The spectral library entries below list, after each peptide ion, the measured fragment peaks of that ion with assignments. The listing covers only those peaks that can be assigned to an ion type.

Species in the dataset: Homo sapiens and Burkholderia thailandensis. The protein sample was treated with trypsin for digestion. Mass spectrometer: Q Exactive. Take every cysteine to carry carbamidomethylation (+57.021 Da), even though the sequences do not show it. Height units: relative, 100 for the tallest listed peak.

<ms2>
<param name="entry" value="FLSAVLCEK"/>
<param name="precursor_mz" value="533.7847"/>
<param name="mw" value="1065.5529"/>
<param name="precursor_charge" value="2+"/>
<mzs>120.081 129.102 131.082 147.113 159.076 201.124 233.165 258.145 261.160 274.122 276.155 290.080 330.182 348.192 371.231 403.166 418.174 436.186 531.261 549.270 648.339 719.375 788.399 806.408 919.497</mzs>
<intensities>100 4 3 3 3 2 82 13 20 3 4 4 3 3 5 3 4 21 2 21 13 11 3 76 6</intensities>
<ann>"immonium F" "y1-H2O" "int SA-CO" "y1" "int SA" "int LS" "a2" "y2-H2O" "b2" "int LC" "y2" "int CE" "b3-H2O" "b3" "int LSAV" "int LCE" "y3-H2O" "y3" "y4-H2O" "y4" "y5" "y6" "y7-H2O" "y7" "y8"</ann>
</ms2>
P(correct): 99%